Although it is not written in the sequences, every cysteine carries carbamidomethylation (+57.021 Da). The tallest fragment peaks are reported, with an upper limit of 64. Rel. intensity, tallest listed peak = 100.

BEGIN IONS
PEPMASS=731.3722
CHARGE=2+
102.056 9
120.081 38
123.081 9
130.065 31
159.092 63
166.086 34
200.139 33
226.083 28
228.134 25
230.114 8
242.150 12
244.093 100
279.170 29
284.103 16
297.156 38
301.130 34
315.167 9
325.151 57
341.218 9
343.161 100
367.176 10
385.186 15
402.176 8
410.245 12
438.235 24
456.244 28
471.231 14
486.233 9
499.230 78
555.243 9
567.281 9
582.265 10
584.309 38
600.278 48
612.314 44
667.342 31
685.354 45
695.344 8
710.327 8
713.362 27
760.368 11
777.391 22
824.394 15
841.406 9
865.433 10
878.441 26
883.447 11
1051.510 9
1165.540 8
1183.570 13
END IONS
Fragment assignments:
| m/z | ion |
|---|---|
| 102.056 | a1+ |
| 120.081 | F immonium |
| 159.092 | W immonium |
| 166.086 | y1+ |
| 200.139 | int NI-CO |
| 226.083 | b2-H2O+ |
| 228.134 | int NI |
| 230.114 | int QT |
| 242.150 | int LQ |
| 244.093 | b2+ |
| 279.170 | y2+ |
| 301.130 | int WN |
| 315.167 | a3+ |
| 325.151 | b3-H2O+ |
| 341.218 | int VLQ |
| 343.161 | b3+ |
| 367.176 | int PTW-H2O |
| 385.186 | int PTW |
| 402.176 | int TWN |
| 438.235 | b4-H2O+ |
| 456.244 | b4+ |
| 486.233 | int TPTW |
| 499.230 | int PTWN |
| 567.281 | b5-NH3+ |
| 584.309 | b5+ |
| 612.314 | int PTWNI |
| 667.342 | b6-H2O+ |
| 685.354 | b6+ |
| 760.368 | y6-NH3+ |
| 777.391 | y6+ |
| 865.433 | b8-H2O+ |
| 878.441 | y7+ |
| 883.447 | b8+ |
| 1051.510 | b9-H2O+ |
| 1183.570 | b10+ |
Sequence: ENVLQTPTWNIF, high, 99%
Mods: none; Calculated mass: 1460.7300 Da; Precursor error: -0.1 ppm; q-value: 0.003

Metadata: The sample derives from Xenopus laevis. Protein cleavage by trypsin. The peptides were measured on Q Exactive.